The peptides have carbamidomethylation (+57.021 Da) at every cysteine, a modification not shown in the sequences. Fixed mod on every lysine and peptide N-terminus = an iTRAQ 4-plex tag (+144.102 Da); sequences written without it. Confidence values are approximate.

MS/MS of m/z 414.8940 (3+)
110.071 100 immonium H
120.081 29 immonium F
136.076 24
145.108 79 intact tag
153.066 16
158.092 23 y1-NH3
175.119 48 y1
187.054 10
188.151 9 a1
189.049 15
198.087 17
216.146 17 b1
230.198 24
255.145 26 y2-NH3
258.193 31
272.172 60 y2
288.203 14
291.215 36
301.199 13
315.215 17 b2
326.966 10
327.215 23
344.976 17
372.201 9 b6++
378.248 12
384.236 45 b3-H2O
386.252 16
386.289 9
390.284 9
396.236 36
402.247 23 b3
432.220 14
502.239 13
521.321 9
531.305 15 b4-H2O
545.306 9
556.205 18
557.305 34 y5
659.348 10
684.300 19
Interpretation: AVSFHGVEPR [0.99]
Monoisotopic mass: 1241.6639 Da; Explained intensity: 56%; Bond coverage: 7 of 9; Taxon: Mus musculus; Neutral mass: 1241.660 Da; Order not shown by the fragments: F4-H5, V7-E8

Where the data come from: organism=Mus musculus. Experimental condition: material: sperm; itraq mix: Cmtm4 knockout and wild type. The peptides come from proteins digested with trypsin. What were the spectra measured on? Q Exactive.